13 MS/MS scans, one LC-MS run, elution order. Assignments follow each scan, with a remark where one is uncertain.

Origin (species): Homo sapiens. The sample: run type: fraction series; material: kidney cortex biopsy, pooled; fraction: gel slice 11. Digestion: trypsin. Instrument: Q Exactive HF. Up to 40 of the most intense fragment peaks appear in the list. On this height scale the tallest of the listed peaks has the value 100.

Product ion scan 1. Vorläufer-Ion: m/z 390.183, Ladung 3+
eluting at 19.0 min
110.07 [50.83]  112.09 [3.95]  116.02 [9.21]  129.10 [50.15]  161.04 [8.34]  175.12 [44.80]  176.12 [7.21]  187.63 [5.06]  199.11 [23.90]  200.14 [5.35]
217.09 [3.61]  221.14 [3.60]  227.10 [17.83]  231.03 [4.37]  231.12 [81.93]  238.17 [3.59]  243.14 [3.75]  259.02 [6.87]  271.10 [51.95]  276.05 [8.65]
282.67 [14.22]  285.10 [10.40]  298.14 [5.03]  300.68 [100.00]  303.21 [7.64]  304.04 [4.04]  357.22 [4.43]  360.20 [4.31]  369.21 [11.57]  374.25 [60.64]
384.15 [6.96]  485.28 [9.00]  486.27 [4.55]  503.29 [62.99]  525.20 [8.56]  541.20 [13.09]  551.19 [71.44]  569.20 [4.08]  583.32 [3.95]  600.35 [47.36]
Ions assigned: 175.12: y1+, 303.21: y2+, 374.25: y3+, 187.63: y3++, 503.29: y4+, 357.22: y3-NH3+, 485.28: y4-H2O+, 486.27: y4-NH3+, 243.14: y4-H2O++, 112.09: R-NH3 immonium
Suggested sequence: MMMQSGEAKR
Probability: 90%
Elemental formula: C45H81N15O15S3
Intensity explained: 24%
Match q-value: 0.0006
Order not fixed by the main ion series: M1-G6

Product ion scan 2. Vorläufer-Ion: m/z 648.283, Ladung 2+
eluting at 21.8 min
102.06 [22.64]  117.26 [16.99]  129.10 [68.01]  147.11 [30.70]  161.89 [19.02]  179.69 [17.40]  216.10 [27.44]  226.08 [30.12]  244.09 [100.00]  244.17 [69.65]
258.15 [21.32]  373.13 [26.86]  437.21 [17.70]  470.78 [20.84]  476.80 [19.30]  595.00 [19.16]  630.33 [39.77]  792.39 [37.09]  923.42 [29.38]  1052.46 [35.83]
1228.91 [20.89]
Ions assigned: 147.11: y1+, 792.39: y6+, 923.42: y7+, 1052.46: y8+, 244.09: b2+, 373.13: b3+, 129.10: y1-H2O+, 258.15: y2-H2O+, 226.08: b2-H2O+, 216.10: a2+, 102.06: E immonium
Suggested sequence: NEEMMEQKEK
Probability: 90%
Elemental formula: C51H86N14O21S2
Intensity explained: 62%
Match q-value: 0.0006
Order not fixed by the main ion series: N1-E2, M5-E9

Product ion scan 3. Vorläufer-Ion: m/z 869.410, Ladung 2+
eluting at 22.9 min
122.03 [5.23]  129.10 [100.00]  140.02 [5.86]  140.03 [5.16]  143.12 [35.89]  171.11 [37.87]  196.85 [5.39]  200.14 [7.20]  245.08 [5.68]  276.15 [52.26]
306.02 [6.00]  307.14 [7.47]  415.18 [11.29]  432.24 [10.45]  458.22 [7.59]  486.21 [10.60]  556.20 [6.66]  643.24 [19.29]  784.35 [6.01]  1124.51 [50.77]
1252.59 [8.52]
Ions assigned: 276.15: y2+, 432.24: y4+, 1124.51: y12+, 1252.59: y13+, 784.35: y16++, 171.11: b2+, 415.18: b4+, 486.21: b5+, 143.12: a2+, 458.22: a5+, 200.14: internal AK, 245.08: internal ED
Suggested sequence: AVEDAKGSSSDSTAGVKE
Probability: 90%
Elemental formula: C69H116N20O32
Intensity explained: 60%
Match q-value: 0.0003
Order not fixed by the main ion series: A1-V2, E3-D4, G7-A14, G15-V16, K17-E18

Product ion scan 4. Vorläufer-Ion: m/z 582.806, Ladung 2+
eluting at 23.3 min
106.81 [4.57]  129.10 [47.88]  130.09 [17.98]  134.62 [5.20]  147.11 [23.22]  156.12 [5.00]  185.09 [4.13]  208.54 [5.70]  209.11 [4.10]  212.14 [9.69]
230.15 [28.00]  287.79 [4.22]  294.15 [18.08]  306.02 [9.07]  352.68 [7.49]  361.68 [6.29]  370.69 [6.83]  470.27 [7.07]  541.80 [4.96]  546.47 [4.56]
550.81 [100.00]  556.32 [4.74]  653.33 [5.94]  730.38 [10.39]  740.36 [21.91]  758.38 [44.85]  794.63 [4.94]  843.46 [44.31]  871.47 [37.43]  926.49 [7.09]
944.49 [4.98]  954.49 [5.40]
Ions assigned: 147.11: y1+, 294.15: y2+, 470.27: b4+, 758.38: b7+, 871.47: b8+, 129.10: y1-H2O+, 130.09: y1-NH3+, 230.15: y2-CH4SO+, 653.33: b6-H2O+, 740.36: b7-H2O+, 370.69: b7-H2O++, 954.49: b9-CH4SO+, 730.38: a7+, 843.46: a8+, 550.81: precursor-CH4SO++
Suggested sequence: RALENSSLM[+15.9949]K
Probability: 90%
Elemental formula: C47H85N15O17S
Intensity explained: 81%
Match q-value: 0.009
Order not fixed by the main ion series: R1-E4, N5-S7

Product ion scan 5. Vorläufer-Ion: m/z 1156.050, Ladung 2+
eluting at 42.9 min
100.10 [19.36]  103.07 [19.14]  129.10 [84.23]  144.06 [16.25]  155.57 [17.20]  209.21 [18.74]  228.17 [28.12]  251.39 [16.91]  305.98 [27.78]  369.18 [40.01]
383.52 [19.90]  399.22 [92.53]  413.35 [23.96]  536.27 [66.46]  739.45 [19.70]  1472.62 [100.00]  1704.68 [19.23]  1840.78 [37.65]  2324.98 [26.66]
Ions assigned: -
Suggested sequence: no peptide assigned

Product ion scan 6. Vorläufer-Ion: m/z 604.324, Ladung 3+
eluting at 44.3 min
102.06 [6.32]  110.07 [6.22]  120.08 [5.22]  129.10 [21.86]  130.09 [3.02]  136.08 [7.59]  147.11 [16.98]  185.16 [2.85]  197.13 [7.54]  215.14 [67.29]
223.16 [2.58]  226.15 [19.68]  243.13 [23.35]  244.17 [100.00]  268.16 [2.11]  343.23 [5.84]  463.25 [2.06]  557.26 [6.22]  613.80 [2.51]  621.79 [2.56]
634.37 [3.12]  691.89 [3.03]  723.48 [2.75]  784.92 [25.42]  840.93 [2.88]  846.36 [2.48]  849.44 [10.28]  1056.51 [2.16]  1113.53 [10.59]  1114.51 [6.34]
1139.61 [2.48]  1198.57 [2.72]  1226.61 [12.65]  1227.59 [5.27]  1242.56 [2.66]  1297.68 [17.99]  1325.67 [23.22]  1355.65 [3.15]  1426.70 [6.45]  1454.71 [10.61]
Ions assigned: 147.11: y1+, 244.17: y2+, 343.23: y3+, 723.48: y7+, 634.37: y12++, 691.89: y13++, 784.92: y15++, 849.44: y16++, 243.13: b2+, 1355.65: b13+, 129.10: y1-H2O+, 130.09: y1-NH3+, 226.15: y2-H2O+, 840.93: y16-NH3++, 215.14: a2+, 197.13: internal VP, 268.16: internal PIG, 102.06: E immonium
Suggested sequence: LEGEDSARETPIGLVPK
Probability: 98%
Elemental formula: C78H131N21O28
Intensity explained: 69%
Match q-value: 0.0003
Order not fixed by the main ion series: G3-E4, S6-T10, P11-G13

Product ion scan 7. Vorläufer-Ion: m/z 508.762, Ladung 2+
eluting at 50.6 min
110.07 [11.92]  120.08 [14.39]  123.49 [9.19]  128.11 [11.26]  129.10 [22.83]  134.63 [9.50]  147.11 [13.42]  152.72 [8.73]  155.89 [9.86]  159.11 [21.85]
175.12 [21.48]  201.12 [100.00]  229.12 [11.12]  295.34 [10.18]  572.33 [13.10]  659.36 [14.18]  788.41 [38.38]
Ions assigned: 175.12: y1+, 572.33: y4+, 659.36: y5+, 788.41: y6+, 229.12: b2+, 201.12: a2+, 110.07: H immonium, 120.08: F immonium
Suggested sequence: DLESLFHR
Probability: 90%
Elemental formula: C45H69N13O14
Intensity explained: 66%
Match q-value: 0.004
Order not fixed by the main ion series: D1-L2, L5-H7

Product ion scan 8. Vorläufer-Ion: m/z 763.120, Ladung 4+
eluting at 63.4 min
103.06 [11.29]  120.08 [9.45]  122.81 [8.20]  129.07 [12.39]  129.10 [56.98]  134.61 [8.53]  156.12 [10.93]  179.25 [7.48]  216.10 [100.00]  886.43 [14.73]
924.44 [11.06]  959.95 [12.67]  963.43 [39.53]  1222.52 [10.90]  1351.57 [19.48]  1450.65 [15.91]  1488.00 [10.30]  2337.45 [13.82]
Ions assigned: 963.43: y8+, 1222.52: y10+, 1351.57: y11+, 1450.65: y12+, 959.95: y16++, 216.10: b2+
Suggested sequence: TNLAM[+15.9949]M[+15.9949]RPALPGWKVEC[+57.0215]VGDDIAWMR
Probability: 60%
Other contenders: anything else 40%

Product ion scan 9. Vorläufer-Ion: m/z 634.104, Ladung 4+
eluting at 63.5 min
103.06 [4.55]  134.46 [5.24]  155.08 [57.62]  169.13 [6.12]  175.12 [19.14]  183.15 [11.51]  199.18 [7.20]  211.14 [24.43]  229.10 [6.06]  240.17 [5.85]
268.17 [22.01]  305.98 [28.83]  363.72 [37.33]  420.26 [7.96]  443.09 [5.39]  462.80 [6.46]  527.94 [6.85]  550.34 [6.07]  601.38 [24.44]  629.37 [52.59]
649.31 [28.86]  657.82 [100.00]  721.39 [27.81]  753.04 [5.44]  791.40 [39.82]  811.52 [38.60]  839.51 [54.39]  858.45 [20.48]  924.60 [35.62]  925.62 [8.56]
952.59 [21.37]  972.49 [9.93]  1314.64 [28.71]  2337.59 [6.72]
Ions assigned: 175.12: y1+, 550.34: y4+, 721.39: y6+, 858.45: y7+, 972.49: y8+, 1314.64: y11+, 657.82: y11++, 791.40: y14++, 527.94: y14+++, 629.37: b5+, 363.72: b6++, 839.51: b7+, 420.26: b7++, 952.59: b8+, 649.31: y11-NH3++, 601.38: b11-H2O++, 811.52: a7+, 924.60: a8+, 155.08: internal PG, 183.15: internal IP-CO, 211.14: internal IP, 229.10: internal PM, 268.17: internal LPG
Suggested sequence: YRIPVPILPGLPMNNHGNYIVR
Probability: 90%
Elemental formula: C117H185N33O28S
Intensity explained: 88%
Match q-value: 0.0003
Order not fixed by the main ion series: Y1-V5, P9-L11, P12-N14, G17-N18, Y19-V21

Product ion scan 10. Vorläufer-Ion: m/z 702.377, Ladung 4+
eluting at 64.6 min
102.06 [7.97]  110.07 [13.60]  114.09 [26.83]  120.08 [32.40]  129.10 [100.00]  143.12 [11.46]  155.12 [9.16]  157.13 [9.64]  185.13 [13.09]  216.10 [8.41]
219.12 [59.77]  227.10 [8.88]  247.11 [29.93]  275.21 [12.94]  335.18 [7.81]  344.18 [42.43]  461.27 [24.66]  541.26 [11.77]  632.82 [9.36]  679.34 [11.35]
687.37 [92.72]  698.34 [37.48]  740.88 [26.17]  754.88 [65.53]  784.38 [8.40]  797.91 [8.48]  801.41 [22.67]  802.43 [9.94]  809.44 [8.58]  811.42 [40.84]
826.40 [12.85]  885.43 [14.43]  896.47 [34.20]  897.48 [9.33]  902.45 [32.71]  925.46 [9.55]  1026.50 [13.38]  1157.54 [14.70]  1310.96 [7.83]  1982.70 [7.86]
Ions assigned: 275.21: y2+, 461.27: y4+, 687.37: y6+, 344.18: y6++, 801.41: y7+, 902.45: y8+, 185.13: b2+, 632.82: b11++, 698.34: b12++, 754.88: b13++, 811.42: b14++, 896.47: b16++, 129.10: y1-H2O+, 335.18: y6-H2O++, 784.38: y7-NH3+, 885.43: y8-NH3+, 802.43: b14-H2O++, 157.13: a2+, 216.10: internal TN, 227.10: internal PE, 541.26: internal PEGEK, 102.06: E immonium, 110.07: H immonium
Suggested sequence: LAKEEGWLAEHMLILGITNPEGEKK
Probability: 90%
Elemental formula: C126H204N32O38S
Intensity explained: 68%
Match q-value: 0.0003
Order not fixed by the main ion series: L1-A2, K3-H11, L15-G16, P20-E21, G22-E23

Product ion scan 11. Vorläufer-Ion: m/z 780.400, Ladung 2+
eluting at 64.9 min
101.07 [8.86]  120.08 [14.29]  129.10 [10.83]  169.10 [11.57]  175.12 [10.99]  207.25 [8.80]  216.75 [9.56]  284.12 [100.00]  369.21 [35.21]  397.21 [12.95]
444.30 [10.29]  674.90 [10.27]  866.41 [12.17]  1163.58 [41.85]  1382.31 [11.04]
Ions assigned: 175.12: y1+, 444.30: y4+, 1163.58: y10+, 169.10: b2+, 284.12: b3+, 397.21: b4+, 369.21: a4+, 101.07: Q immonium
Suggested sequence: APDLMQIM[+15.9949]EAVLGR
Probability: 85%
Other contenders: anything else 15%
Elemental formula: C66H114N18O21S2
Intensity explained: 75%
Order not fixed by the main ion series: A1-P2, M5-A10, V11-G13

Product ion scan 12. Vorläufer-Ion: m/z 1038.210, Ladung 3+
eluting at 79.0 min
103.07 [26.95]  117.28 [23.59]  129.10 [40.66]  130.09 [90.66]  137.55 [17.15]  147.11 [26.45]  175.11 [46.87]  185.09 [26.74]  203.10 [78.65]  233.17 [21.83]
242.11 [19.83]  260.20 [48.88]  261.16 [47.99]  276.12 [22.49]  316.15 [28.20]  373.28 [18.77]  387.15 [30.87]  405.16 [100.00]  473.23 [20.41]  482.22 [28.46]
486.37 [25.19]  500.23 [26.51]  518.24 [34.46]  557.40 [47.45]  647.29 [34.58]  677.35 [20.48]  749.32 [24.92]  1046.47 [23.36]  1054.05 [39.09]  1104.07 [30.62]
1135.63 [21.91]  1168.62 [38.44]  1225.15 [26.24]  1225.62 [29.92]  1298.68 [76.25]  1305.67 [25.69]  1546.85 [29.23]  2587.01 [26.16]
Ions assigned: 147.11: y1+, 260.20: y2+, 373.28: y3+, 486.37: y4+, 557.40: y5+, 1305.67: y11+, 1546.85: y13+, 1054.05: y19++, 203.10: b2+, 405.16: b4+, 518.24: b5+, 129.10: y1-H2O+, 130.09: y1-NH3+, 185.09: b2-H2O+, 387.15: b4-H2O+, 500.23: b5-H2O+, 647.29: b6-H2O+, 175.11: a2+, 233.17: internal LF-CO, 261.16: internal LF, 316.15: internal SDL
Suggested sequence: TTSDLFLEVTSATSLQIC[+57.0215]KDVMDALILK
Probability: 90%
Elemental formula: C136H230N32O46S2
Intensity explained: 65%
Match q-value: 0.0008
Order not fixed by the main ion series: S3-D4, F6-V9, T10-L15, Q16-I17, C18-D23

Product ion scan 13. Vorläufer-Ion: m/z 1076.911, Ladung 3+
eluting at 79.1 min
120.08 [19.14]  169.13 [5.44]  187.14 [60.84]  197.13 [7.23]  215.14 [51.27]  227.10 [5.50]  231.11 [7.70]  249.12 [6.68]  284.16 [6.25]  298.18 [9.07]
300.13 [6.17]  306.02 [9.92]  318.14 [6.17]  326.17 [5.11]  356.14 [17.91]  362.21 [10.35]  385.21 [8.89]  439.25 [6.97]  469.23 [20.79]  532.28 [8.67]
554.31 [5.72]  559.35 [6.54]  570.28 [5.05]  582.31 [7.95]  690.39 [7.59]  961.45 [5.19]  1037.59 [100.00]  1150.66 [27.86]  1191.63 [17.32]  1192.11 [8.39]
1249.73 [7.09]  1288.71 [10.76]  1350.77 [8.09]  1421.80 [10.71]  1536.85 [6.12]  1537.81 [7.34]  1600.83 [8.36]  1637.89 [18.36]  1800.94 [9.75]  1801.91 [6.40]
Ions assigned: 559.35: y5+, 690.39: y6+, 1037.59: y9+, 1150.66: y10+, 1249.73: y11+, 1350.77: y12+, 1421.80: y13+, 1536.85: y14+, 1637.89: y15+, 1800.94: y16+, 1191.63: y21++, 215.14: b2+, 362.21: b3+, 197.13: b2-H2O+, 532.28: b5-H2O+, 187.14: a2+, 227.10: internal PE, 231.11: internal FT-H2O, 249.12: internal FT, 284.16: internal SPV, 298.18: internal PVT, 356.14: internal PEE, 385.21: internal TSPV, 469.23: internal PEEL, 582.31: internal PEELL, 120.08: F immonium
Suggested sequence: TIFTSPVTPEELLYTDATVIPHLMALLSR
Probability: 90%
Elemental formula: C148H238N34O44S
Intensity explained: 83%
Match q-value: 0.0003
Order not fixed by the main ion series: T1-I2, T4-T8, P9-L13, P21-L23, A25-R29